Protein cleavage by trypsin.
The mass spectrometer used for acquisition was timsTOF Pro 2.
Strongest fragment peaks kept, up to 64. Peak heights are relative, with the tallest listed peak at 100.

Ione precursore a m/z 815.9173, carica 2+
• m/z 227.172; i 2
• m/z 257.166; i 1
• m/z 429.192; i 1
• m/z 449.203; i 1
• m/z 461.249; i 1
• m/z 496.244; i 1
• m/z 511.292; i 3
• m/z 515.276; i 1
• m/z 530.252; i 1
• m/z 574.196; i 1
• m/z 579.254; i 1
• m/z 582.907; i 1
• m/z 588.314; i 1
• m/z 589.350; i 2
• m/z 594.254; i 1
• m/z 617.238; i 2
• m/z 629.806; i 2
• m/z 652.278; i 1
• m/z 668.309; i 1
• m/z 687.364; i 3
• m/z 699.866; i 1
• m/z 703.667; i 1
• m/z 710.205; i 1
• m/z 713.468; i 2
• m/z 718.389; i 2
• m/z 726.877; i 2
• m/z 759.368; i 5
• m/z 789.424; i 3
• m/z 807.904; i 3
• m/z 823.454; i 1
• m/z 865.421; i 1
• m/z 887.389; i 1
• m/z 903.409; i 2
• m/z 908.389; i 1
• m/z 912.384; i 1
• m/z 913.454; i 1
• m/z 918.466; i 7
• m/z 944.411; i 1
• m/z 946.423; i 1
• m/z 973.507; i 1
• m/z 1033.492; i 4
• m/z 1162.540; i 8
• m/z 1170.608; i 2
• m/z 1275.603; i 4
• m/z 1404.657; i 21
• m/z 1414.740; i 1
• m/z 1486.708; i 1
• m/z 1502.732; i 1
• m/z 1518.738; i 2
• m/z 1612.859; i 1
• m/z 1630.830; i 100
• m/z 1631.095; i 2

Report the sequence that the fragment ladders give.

Charge 2+ and m/z 815.9173 put the neutral mass of the precursor at 1629.820 Da.

y ladder, read from the C-terminal end, beginning with water plus a proton (19.018):
y(n) 461.249: +442.231 = a gap, not read here
y(n) 589.350: +128.101 = K
y(n) 718.389: +129.039 = E
y(n) 789.424: +71.035 = A
y(n) 918.466: +129.042 = E
y(n) 1033.492: +115.026 = D
y(n) 1162.540: +129.048 = E
y(n) 1404.657: +242.117 = perhaps E + L/I, or N + Q (order unknown)
How far from the last y ion to MH+? 226.17 = maybe L/I + L/I

b ions in order from the N-terminus, measured from a proton (1.007):
b2 227.172: +226.165 = maybe L/I + L/I
b(n) 913.454: +686.282 = a gap, not read here
b(n) 1170.608: +257.154 = perhaps E + K, or R + T (order unknown)
From: last b ion; to: whole peptide (MH+ - H2O); difference: 442.21 = a gap, not read here

Putting the steps together: {226.165}{242.117}EDEAEK{442.231}. This is not a full sequence.

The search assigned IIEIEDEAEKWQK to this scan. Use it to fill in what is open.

Gap 226.165 -> II (226.168)
Gap 242.117 -> EI (242.127)
Gap 442.231 -> WQK (442.233)
The whole peptide comes to 1629.825 Da, against 1629.820 measured.

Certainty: 99%
Labelled peaks: {"227.172": "b2", "461.249": "y3", "589.350": "y4", "629.806": "y10-NH3 2+", "718.389": "y5", "759.368": "y12 2+", "789.424": "y6", "913.454": "b8", "918.466": "y7", "1033.492": "y8", "1162.540": "y9", "1170.608": "b10", "1275.603": "y10", "1404.657": "y11", "1630.830": "parent"}